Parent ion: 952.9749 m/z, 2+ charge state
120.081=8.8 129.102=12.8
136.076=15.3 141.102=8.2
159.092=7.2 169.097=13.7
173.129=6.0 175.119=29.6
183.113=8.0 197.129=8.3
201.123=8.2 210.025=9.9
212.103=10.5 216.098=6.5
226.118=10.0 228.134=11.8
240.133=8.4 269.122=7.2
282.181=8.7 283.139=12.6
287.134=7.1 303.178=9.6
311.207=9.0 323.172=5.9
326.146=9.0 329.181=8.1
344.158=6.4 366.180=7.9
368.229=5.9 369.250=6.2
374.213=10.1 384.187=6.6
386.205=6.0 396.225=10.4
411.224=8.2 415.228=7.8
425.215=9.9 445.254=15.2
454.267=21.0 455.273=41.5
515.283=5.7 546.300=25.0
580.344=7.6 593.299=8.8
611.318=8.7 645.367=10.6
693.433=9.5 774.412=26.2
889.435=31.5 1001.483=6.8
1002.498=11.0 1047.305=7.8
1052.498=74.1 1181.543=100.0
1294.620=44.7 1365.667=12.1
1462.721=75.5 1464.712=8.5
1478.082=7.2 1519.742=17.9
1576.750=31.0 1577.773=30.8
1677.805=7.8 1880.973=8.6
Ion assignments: y1 at 175.119, y2 at 303.178, y3 at 374.213, y4 at 445.254, y5 at 546.300, y6 at 645.367, y7 at 774.412, y8 at 889.435, y9 at 1052.498, y10 at 1181.543, y11 at 1294.620, y12 at 1365.667, y13 at 1462.721, y14 at 1519.742, y15 at 1576.750, y16 at 1677.805, b3 at 228.134, b4 at 329.181, b5 at 386.205, b8 at 611.318, b6-H2O at 425.215, b8-H2O at 593.299, int PA-CO at 141.102, int PA at 169.097, int VT-CO at 173.129, int VT-H2O at 183.113, int VT at 201.123, int GGP at 212.103, int TGG at 216.098, int GPA at 226.118, int PAL at 282.181, int GGPA at 283.139, int PALE at 411.224, imm Y at 136.076
Putative IDs: {"AGVTGGPALEYDEVTAAQR": "99%"}
Mods: none | Mass error: +4.0 ppm | Intensity explained: 69% | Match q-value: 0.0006 | Precursor neutral mass: 1903.935 Da

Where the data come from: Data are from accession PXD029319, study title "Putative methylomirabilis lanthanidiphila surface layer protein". Sample species: Candidatus Methylomirabilis lanthanidiphila. The sample: material: enriched S-layer patches from bioreactor enrichment culture; medium: nitrite mineral medium with methane; extract: S-layer enrichment (SDS boiling, ultracentrifugation). Digest: trypsin. The experiment used Q Exactive as its mass spectrometer.